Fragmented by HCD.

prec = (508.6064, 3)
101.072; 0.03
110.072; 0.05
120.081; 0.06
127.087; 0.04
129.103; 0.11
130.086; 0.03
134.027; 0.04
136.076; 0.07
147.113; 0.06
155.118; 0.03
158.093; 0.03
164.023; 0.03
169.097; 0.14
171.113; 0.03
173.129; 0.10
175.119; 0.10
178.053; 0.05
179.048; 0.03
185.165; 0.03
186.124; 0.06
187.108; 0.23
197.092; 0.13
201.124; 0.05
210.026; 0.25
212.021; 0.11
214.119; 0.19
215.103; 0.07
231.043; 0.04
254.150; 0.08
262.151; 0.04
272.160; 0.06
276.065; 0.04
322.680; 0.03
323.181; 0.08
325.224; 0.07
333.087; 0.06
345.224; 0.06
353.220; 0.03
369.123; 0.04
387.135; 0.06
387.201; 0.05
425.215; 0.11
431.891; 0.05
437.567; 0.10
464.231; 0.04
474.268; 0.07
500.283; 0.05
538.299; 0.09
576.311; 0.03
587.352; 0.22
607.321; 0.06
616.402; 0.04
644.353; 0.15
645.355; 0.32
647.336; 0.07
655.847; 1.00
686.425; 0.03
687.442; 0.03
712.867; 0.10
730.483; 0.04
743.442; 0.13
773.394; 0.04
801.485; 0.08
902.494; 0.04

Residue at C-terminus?
Arginine, R.

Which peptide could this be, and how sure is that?
  VNPYRDLQIYSR - 99%

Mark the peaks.
Q immonium	101.072
Y immonium	136.076
y1-NH3	158.093
y1	175.119
a2	186.124
b2-NH3	197.092
b2	214.119
y2	262.151
y3	425.215
y10^3	437.567
y4	538.299
y9^2	607.321
y10-NH3^2	647.336
y10^2	655.847
y11^2	712.867
internal PYRDLQ	773.394